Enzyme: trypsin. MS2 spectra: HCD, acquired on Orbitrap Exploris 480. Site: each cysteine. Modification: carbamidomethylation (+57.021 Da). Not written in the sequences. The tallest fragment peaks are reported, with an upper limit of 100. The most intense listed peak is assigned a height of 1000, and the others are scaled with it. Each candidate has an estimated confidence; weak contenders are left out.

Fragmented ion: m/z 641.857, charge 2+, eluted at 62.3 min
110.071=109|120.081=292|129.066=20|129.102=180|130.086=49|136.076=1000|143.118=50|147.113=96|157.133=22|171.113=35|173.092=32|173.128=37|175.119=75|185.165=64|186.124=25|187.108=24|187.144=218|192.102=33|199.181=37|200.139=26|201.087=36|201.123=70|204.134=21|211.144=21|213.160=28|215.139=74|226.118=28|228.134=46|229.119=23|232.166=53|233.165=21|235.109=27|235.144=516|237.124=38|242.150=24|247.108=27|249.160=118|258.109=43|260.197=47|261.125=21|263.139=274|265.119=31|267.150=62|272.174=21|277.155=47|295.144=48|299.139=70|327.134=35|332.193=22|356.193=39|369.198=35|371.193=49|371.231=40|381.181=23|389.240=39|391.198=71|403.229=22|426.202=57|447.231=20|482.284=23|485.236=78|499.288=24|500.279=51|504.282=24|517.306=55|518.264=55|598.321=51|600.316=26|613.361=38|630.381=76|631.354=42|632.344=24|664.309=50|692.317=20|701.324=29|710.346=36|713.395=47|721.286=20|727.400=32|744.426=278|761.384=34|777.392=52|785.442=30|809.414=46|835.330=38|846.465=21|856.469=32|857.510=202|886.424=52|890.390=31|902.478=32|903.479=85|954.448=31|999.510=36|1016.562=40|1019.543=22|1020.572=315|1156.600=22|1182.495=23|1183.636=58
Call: VYYINLQEIK (confidence 0.99)
Modifications: none; Bonds covered: 8 of 9; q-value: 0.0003; Neutral mass: 1281.699 Da
Peaks accounted for:
y1-H2O	129.102
y1-NH3	130.086
immonium Y	136.076
y1	147.113
int IN-CO	200.139
int IN	228.134
a2	235.144
int LQ	242.150
int YI-CO	249.160
int QE	258.109
y2	260.197
b2	263.139
int YI	277.155
int YY-CO	299.139
int YY	327.134
int NLQ	356.193
int LQE	371.193
y3-H2O	371.231
y3	389.240
int YIN	391.198
b3	426.202
int NLQE	485.236
y4-H2O	499.288
int YINL	504.282
y5-NH3	613.361
y5	630.381
y6-NH3	727.400
y6	744.426
y7	857.510
y8	1020.572
y9	1183.636